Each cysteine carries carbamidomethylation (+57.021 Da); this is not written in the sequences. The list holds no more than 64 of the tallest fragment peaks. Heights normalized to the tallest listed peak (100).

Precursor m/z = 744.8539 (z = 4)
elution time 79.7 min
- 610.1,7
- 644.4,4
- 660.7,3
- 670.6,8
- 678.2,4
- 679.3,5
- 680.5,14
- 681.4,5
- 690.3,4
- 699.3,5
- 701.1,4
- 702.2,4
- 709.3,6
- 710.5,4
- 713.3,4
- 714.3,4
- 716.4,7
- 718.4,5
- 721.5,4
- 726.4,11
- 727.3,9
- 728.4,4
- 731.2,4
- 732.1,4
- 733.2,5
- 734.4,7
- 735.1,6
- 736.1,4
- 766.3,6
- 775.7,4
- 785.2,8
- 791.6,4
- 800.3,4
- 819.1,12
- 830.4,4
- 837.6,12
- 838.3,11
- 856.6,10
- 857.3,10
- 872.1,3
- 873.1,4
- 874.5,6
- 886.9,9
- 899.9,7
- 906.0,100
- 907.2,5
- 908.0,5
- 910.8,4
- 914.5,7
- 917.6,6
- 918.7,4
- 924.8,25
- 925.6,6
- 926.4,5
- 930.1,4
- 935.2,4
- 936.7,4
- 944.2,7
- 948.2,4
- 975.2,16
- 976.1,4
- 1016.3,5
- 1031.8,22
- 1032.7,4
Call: RPEDTDMVIFREN[+0.9840]TEDIYAGIEYAK (0.20); or RPEDTDMVIFR[+0.9840]ENTEDIYAGIEYAK (0.15); or another sequence or form (0.65)
Too few site-determining ions to place the modification firmly.
Precursor neutral mass: 2975.386 Da
Interpreted peaks, taking the likeliest candidate: 680.5 y(6), 681.4 y(6) iso1, 714.3 b(6), 886.9 y(15)^2, 914.5 y(8)

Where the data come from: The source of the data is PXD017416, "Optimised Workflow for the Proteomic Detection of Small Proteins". Derived from Bacillus subtilis subsp. subtilis str. 168. Experimental condition: strain: 168 trp+; material: cells (intracellular proteins); extract: Lys-C digest; method: LTQ Orbitrap Elite, CID. These are CID spectra. Fragment m/z values are accurate only to about 0.5.